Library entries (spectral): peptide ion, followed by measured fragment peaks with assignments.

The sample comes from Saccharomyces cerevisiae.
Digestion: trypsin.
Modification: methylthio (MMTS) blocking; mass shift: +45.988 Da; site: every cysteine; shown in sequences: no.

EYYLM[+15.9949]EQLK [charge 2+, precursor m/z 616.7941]
102.055	91	a1
110.072	94	?
120.081	502	?
129.103	191	y1-18
130.087	111	y1-17
136.076	999	imm Y
147.113	159	y1
158.093	87	?
159.078	66	?
159.113	121	?
171.150	70	?
173.129	87	?
176.104	69	?
183.150	180	?
201.124	112	?
211.145	227	?
219.151	240	?
233.129	205	?
247.109	141	?
247.145	95	?
249.130	91	?
249.162	85	?
259.143	67	?
261.124	242	?
265.120	382	a2
277.120	106	?
282.182	342	?
293.115	83	b2
356.198	68	?
374.207	129	?
388.222	93	?
394.701	120	?
417.254	140	?
438.170	68	b3-18
445.249	204	?
476.246	74	?
510.775	70	?
512.251	107	?
517.301	101	y4
535.286	90	?
580.721	79	?
598.233	68	?
600.339	117	y5-64
607.228	285	?
664.337	278	y5
670.286	112	?
691.346	86	?
706.365	70	?
713.427	114	y6-64
728.324	118	?
770.379	421	?
771.373	178	?
777.419	227	y6
788.393	705	?
806.373	114	?
841.426	69	?
858.477	95	?
859.432	213	?
876.484	141	y7-64
919.448	80	?
921.456	117	?
940.484	150	y7
972.514	98	?
985.453	88	?
Probability: 99%